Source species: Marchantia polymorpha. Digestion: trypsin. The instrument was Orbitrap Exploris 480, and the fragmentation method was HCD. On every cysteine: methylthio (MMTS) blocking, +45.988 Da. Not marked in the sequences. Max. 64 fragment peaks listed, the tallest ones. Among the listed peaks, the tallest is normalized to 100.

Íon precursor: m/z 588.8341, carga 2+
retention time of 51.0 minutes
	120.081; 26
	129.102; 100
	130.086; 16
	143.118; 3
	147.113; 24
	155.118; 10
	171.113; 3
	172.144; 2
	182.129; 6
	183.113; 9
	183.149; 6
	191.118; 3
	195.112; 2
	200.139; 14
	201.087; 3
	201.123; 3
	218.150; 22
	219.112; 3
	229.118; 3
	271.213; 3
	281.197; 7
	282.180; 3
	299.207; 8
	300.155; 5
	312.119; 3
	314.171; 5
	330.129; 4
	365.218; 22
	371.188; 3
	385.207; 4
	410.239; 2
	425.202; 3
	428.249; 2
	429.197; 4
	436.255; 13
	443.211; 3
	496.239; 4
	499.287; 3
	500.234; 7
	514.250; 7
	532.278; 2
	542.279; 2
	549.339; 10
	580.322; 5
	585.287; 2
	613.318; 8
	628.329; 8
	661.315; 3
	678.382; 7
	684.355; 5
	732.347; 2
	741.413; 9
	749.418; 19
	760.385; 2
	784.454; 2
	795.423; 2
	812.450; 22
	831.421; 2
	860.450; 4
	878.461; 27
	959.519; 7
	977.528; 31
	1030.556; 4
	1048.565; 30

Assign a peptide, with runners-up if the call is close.
KAVEAELAFAK (firm, 99%)

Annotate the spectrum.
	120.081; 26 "imm F"
	129.102; 100 "y1-H2O"
	130.086; 16 "y1-NH3"
	143.118; 3 "int(AV-CO)"
	147.113; 24 "y1"
	155.118; 10 "none"
	171.113; 3 "int(AV)"
	172.144; 2 "a2"
	182.129; 6 "b2-H2O"
	183.113; 9 "b2-NH3"
	183.149; 6 "none"
	191.118; 3 "int(AF-CO)"
	195.112; 2 "none"
	200.139; 14 "b2"
	201.087; 3 "int(EA)"
	201.123; 3 "y2-NH3"
	218.150; 22 "y2"
	219.112; 3 "int(AF)"
	229.118; 3 "int(VE)"
	271.213; 3 "a3"
	281.197; 7 "b3-H2O"
	282.180; 3 "b3-NH3"
	299.207; 8 "b3"
	300.155; 5 "int(AVE)"
	312.119; 3 "int(EAE-H2O)"
	314.171; 5 "int(AEL)"
	330.129; 4 "int(EAE)"
	365.218; 22 "y3"
	371.188; 3 "none"
	385.207; 4 "int(AELA)"
	410.239; 2 "b4-H2O"
	425.202; 3 "none"
	428.249; 2 "b4"
	429.197; 4 "int(VEAE)"
	436.255; 13 "y4"
	443.211; 3 "int(EAEL)"
	496.239; 4 "none"
	499.287; 3 "b5"
	500.234; 7 "none"
	514.250; 7 "none"
	532.278; 2 "none"
	542.279; 2 "none"
	549.339; 10 "y5"
	580.322; 5 "p-NH3^2+"
	585.287; 2 "none"
	613.318; 8 "none"
	628.329; 8 "b6"
	661.315; 3 "none"
	678.382; 7 "y6"
	684.355; 5 "none"
	732.347; 2 "none"
	741.413; 9 "b7"
	749.418; 19 "y7"
	760.385; 2 "none"
	784.454; 2 "a8"
	795.423; 2 "b8-NH3"
	812.450; 22 "b8"
	831.421; 2 "none"
	860.450; 4 "y8-H2O"
	878.461; 27 "y8"
	959.519; 7 "b9"
	977.528; 31 "y9"
	1030.556; 4 "b10"
	1048.565; 30 "y10"

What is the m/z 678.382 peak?
What appears at m/z 678.382 is y6, namely the last 6 residues (ELAFAK), charge 1+.

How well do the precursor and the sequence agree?
From the calculated m/z, 588.8348, an error of -1.2 ppm follows.

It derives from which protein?
CCHC-type domain-containing protein (Mp_1g02250, A0AAF6AKN3), residues 84 to 94; it is shared, with other genes numbering 1.